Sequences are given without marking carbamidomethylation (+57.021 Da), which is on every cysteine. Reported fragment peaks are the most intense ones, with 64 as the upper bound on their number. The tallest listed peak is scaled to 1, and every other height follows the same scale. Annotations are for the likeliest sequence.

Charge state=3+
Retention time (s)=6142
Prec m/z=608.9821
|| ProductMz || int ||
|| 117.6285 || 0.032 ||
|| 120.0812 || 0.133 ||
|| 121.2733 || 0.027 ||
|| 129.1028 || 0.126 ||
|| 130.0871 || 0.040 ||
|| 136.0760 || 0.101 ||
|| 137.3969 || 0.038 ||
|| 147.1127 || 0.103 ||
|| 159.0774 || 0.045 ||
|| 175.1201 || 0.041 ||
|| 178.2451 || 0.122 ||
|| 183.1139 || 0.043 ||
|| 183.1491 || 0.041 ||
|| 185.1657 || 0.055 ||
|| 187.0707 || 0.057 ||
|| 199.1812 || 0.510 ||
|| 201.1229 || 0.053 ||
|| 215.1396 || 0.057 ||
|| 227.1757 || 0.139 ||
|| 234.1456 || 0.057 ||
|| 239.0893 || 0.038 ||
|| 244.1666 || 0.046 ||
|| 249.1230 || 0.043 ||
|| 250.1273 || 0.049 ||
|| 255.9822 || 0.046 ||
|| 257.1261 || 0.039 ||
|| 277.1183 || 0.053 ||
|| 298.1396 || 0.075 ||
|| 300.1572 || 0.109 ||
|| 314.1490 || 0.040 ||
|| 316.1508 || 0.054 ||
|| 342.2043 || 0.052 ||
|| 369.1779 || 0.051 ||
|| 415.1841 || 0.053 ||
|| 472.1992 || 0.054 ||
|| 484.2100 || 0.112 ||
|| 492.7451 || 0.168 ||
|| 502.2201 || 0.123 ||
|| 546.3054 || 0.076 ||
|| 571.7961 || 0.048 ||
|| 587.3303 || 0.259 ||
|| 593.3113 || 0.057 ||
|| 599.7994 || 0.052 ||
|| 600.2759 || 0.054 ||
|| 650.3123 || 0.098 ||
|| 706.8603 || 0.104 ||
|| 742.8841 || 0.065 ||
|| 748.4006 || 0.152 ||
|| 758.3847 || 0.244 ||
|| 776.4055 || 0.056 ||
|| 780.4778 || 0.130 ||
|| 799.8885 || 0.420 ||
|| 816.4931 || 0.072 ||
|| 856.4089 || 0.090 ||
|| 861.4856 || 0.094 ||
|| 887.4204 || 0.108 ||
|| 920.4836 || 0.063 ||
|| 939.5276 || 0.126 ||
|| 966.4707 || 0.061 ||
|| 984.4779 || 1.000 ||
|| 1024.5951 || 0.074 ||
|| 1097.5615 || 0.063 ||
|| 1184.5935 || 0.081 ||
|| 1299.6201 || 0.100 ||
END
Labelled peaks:
y1: 147.1127
y4: 546.3054
y6: 758.3847
y7: 887.4204
y8: 984.4779
y8++: 492.7451
y9: 1097.5615
y10: 1184.5935
y11: 1299.6201
y11++: 650.3123
y12++: 706.8603
y14++: 799.8885
b2: 227.1757
b3: 342.2043
y1-H2O: 129.1028
y1-NH3: 130.0871
y8-H2O: 966.4707
a2: 199.1812
internal-DA-CO: 159.0774
internal-SL-H2O: 183.1139
internal-DA: 187.0707
internal-SL: 201.1229
internal-LDS-H2O: 298.1396
internal-IDA: 300.1572
internal-LDS: 316.1508
internal-DALD: 415.1841
Putative IDs:
* LIDALDSLPEPDRNEK (0.99)
PTMs: none | Elemental formula: C78H129N21O29 | Monoisotopic mass: 1823.9265 Da | Matched intensity: 59% | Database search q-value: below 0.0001 | Protein: protein-synthesizing GTPase (tufm-2, G5EDF5) | Residues: 222-237 | Protein's organism: Caenorhabditis elegans | Precursor neutral mass: 1823.924 Da | Order taken from the database: P11-D12, R13-E15

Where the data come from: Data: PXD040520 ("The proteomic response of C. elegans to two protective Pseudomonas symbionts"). The sample material stems from Caenorhabditis elegans. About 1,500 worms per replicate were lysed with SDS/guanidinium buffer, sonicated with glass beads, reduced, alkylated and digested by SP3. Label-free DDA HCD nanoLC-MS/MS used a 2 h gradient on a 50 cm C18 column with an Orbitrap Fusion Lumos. Sample details: material: whole body; genotype: wild type; treatment: Escherichia coli OP50 (control); time: 12 h post L4 (young adult); medium: peptone-free medium plates. The peptides come from proteins digested with trypsin. Precursors were fragmented using HCD; instrument: Orbitrap Fusion Lumos.